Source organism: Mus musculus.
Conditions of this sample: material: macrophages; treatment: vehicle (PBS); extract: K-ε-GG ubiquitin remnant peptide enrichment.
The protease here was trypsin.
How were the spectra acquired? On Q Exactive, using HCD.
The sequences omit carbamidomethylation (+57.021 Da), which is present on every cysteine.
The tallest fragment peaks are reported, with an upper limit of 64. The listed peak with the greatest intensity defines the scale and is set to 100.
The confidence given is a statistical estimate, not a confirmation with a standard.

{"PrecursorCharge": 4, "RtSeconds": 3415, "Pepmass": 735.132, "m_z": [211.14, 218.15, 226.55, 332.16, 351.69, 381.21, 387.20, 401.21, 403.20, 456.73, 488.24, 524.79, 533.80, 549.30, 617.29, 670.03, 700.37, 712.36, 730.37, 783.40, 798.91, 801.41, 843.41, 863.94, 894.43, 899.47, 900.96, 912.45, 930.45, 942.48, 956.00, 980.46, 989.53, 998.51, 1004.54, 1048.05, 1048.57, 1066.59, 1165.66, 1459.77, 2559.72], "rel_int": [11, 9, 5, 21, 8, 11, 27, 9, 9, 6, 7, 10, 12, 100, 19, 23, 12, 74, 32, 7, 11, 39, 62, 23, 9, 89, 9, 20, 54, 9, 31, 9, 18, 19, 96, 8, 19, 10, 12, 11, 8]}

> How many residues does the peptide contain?
Residue count: 26.

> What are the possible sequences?
SGK[GG]TELAEPIAIRPTSETVMYPAYAK, probability 99%

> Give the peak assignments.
[(211.14, "PI internal"), (218.15, "y2"), (332.16, "TVM internal"), (381.21, "y3"), (387.20, "b3"), (401.21, "b7^2"), (403.20, "PAYA internal"), (456.73, "b8-18^2"), (488.24, "b4"), (549.30, "y5"), (617.29, "b5"), (670.03, "y18^3"), (712.36, "y6"), (730.37, "b6"), (783.40, "b7-18"), (801.41, "b7"), (843.41, "y7"), (863.94, "y15^2"), (899.47, "y16^2"), (912.45, "b8-18"), (930.45, "b8"), (942.48, "y8"), (956.00, "y17^2"), (989.53, "b18-18^2"), (998.51, "b18^2"), (1004.54, "y18^2"), (1048.05, "b19^2")]

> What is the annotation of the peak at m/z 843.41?
Peak m/z 843.41 -> y7: the last 7 residues (MYPAYAK), charge 1+.

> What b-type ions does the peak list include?
b3, b4, b5, b6, b7, b8, b18 and b19.

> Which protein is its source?
Bifunctional glutamate/proline--tRNA ligase (Eprs1, Q8CGC7), residues 1107 to 1132.